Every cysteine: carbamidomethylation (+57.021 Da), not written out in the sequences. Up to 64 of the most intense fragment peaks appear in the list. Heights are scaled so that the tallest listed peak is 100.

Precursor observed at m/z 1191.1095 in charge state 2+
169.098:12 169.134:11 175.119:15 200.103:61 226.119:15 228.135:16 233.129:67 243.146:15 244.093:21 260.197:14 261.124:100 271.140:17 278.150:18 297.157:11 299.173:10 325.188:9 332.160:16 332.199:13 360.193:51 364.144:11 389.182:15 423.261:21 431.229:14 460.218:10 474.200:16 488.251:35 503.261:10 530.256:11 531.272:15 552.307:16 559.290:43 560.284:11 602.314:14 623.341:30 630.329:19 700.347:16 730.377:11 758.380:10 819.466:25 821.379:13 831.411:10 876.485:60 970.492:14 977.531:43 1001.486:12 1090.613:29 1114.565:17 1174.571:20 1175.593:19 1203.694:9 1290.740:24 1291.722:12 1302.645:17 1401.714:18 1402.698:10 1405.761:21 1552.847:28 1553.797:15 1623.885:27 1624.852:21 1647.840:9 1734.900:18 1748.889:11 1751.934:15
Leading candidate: AGAAPYVQAFDSLLTGPVAEYLK [99%]
Calculated mass: 2380.2315 Da | Intensity explained: 52% | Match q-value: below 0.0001 | Protein match: Adenylyl cyclase-associated protein (CAP1, A0ABI8AJ08) | Protein positions: 42-64 | Organism: Felis catus
Labelled peaks: 200.103 = b3, 243.146 = a4, 260.197 = y2, 271.140 = b4, 297.157 = internal GAAP, 299.173 = internal VQA, 325.188 = internal GPVA, 332.160 = internal APY, 360.193 = internal PYV, 423.261 = y3, 431.229 = internal APYV, 488.251 = internal PYVQ, 552.307 = y4, 559.290 = internal PYVQA, 623.341 = y5, 630.329 = b7, 758.380 = b8, 819.466 = y7, 876.485 = y8, 977.531 = y9, 1090.613 = y10, 1203.694 = y11, 1290.740 = y12, 1405.761 = y13, 1552.847 = y14, 1623.885 = y15, 1734.900 = y16-NH3, 1751.934 = y16

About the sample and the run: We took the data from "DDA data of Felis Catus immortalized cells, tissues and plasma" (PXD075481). This one is from Felis catus. Experimental condition: material: brain tissue; health: healthy. Digested with trypsin. Fragment spectra were generated by HCD and measured on Q Exactive HF.